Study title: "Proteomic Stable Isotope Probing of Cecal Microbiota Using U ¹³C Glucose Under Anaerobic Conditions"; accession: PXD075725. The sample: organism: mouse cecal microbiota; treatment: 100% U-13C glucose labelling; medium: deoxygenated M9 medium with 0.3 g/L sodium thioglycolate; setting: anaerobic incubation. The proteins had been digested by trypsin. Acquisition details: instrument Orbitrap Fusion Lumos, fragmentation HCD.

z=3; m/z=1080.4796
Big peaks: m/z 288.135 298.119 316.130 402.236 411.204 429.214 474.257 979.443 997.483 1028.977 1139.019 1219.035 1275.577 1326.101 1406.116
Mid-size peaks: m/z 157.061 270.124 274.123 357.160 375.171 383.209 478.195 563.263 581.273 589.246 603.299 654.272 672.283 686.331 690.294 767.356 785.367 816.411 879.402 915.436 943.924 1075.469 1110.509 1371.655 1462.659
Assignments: 402.236 = y4, 915.436 = y9, 1075.469 = y10 +C(+57.02), 1371.655 = y13 +PAK, 686.331 = y13^2+, 879.402 = y17^2+, 943.924 = y18^2+ +E, 979.443 = y19^2+ +A, 1028.977 = y20^2+ +V, 1110.509 = y21^2+ +Y, 1139.019 = y22^2+ +G, 1219.035 = y23^2+ +C(+57.02), 1326.101 = y25^2+ +TI, 1406.116 = y26^2+ +C(+57.02), 1462.659 = y27^2+ +I, 316.130 = b2 +EW, 429.214 = b3 +I, 589.246 = b4 +C(+57.02), 690.294 = b5 +T, 298.119 = b2-H2O, 411.204 = b3-H2O, 672.283 = b5-H2O, 785.367 = b6-H2O, 288.135 = a2, 274.123 = int(IC(+57.02)), 357.160 = int(IC(+57.02)T-H2O), 375.171 = int(IC(+57.02)T)
What it could be:
#1 EWIC(+57.02)TIC(+57.02)GYVAEGEEAPAKC(+57.02)PQC(+57.02)GAPASK (confidence 99%)
Mods: carbamidomethylation on C4, carbamidomethylation on C7, carbamidomethylation on C20 and carbamidomethylation on C23; Formula: C137H211N37O46S4; Monoisotopic mass: 3238.4192 Da; Error: -0.7 ppm; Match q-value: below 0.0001; Neutral mass: 3238.417 Da